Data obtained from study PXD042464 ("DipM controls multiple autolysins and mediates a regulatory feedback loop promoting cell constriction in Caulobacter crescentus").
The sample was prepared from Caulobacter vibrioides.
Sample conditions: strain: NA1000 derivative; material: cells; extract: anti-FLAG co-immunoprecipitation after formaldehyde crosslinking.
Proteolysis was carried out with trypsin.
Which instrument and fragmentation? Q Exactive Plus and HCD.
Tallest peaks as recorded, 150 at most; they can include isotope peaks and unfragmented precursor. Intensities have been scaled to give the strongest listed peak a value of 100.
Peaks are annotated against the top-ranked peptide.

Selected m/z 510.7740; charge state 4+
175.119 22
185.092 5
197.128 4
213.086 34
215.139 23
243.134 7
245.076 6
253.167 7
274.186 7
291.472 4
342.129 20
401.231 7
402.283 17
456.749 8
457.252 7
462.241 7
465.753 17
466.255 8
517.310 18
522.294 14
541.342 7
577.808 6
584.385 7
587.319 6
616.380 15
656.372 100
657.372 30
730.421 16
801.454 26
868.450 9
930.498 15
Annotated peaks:
y_1	175.119
y_2	274.186
y_3	402.283
y_4	517.310
y_5	616.380
y_6	730.421
y_7	801.454
y_7++	401.231
y_8	930.498
y_8++	465.753
y_9++	522.294
y_12+++	462.241
b_5	541.342
b_6	656.372
b_8	868.450
y_8-H2O++	456.749
y_10-H2O++	577.808
b_2-NH3	253.167
internal-DP-CO	185.092
internal-LT-H2O	197.128
internal-DP	213.086
internal-LT	215.139
internal-EI	243.134
internal-DE	245.076
internal-PDE	342.129
y_8-H2O++ isotope	457.252
y_8++ isotope	466.255
b_6 isotope	657.372
Suggested sequence: IRLTGDPDEIEANVDKVR - 0.99
Modifications: none
Molecular formula: C86H146N26O31
Calculated monoisotopic mass: 2039.0647 Da
Share of listed intensity explained: 96%
Backbone bonds with an ion: 12 of 17
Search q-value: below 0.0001
From protein: Alkylphosphonate utilization operon protein PhnA (CCNA_03100, A0A0H3CBE6)
Organism: Caulobacter vibrioides
Residues whose order the peaks leave open: I1-G5, P7-D8